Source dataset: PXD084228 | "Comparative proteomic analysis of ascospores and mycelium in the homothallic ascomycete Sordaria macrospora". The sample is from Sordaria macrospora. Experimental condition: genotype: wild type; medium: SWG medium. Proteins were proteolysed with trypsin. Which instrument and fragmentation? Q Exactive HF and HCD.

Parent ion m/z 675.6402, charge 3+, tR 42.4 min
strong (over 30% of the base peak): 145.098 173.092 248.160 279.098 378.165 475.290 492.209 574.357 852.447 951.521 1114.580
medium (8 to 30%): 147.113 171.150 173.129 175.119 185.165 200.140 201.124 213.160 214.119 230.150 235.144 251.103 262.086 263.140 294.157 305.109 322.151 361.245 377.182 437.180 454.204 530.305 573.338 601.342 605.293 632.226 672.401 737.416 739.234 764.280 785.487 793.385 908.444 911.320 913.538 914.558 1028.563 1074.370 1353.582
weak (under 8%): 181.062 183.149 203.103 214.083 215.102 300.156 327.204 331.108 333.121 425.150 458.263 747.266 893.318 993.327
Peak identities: 852.447 = y7, 145.098 = a2, 951.521 = y8, 173.092 = b2, 248.160 = y2, 475.290 = y4, 378.165 = internal-YVD, 574.357 = y5, 279.098 = internal-DY, 1114.580 = y9, 492.209 = internal-DYVN, 737.416 = y6, 235.144 = internal-YV-CO, 147.113 = y1, 361.245 = y3, 764.280 = b7, 911.320 = b8, 251.103 = internal-DY-CO, 263.140 = internal-YV, 214.119 = internal-VN, 262.086 = internal-NM(ox), 632.226 = b6-H2O, 377.182 = internal-YVN, 230.150 = y2-H2O, 333.121 = b3, 458.263 = y4-NH3, 215.102 = internal-VD, 425.150 = internal-NM(ox)Y, 327.204 = internal-VNI, 893.318 = b8-H2O, 747.266 = b7-NH3
Putative IDs:
1. TAC(cam)STENM(ox)YVDYVNITK	firm
Modifications: carbamidomethylation on C3 and oxidation on M8; Elemental formula: C85H133N21O32S2; Calculated monoisotopic mass: 2023.8867 Da; Mass error: +6.0 ppm; Matched intensity: 70%; Cleavages seen: 12 of 16; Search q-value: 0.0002; Organism: Sordaria macrospora; Neutral mass: 2023.899 Da; Residues the ladder does not order: T1-A2, S4-N7